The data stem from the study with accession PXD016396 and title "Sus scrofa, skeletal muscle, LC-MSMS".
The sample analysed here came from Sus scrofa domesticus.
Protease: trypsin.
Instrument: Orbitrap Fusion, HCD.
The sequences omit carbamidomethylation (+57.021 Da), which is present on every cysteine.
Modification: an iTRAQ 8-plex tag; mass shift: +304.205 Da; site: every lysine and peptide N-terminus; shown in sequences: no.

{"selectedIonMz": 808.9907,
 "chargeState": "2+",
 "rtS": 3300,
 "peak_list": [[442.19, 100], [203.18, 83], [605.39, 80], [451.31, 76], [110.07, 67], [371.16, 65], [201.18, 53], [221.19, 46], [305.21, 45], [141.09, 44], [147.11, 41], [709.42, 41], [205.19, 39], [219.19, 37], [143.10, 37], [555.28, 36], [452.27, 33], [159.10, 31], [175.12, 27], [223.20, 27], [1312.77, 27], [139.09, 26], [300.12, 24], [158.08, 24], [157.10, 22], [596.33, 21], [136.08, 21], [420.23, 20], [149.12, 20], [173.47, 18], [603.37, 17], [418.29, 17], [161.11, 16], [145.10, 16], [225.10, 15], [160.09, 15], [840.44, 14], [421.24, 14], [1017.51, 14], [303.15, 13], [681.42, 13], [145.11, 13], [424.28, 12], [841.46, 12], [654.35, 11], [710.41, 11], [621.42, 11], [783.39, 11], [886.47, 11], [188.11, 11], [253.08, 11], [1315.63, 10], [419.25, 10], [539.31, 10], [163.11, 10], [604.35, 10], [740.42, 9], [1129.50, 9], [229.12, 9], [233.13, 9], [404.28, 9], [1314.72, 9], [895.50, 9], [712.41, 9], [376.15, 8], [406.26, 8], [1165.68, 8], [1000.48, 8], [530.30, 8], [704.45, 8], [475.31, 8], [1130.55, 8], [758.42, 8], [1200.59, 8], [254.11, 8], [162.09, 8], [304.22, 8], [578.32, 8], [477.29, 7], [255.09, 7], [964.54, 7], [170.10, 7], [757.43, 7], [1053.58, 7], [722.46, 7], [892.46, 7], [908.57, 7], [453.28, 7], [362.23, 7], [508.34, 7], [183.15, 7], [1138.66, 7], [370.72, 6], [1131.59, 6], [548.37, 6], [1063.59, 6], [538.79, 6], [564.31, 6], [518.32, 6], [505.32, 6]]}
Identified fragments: 451.31 is y1 | 621.42 is y3 | 722.46 is y4 | 908.57 is y6 | 1165.68 is y9 | 452.27 is b1 | 539.31 is b2 | 596.33 is b3 | 709.42 is b4 | 895.50 is b6 | 1053.58 is b8 | 704.45 is y4-H2O | 578.32 is b3-H2O | 424.28 is a1 | 305.21 is whole tag
Call: FSGLVSTGLK
Confidence: fairly high, 90%
Competing matches: none close
Precursor error: -5.6 ppm
Matched intensity: 16%
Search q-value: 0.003
Measured neutral mass: 1615.967 Da
Specificity: one end was not made by the enzyme
Order not fixed by the main ion series: V5-S6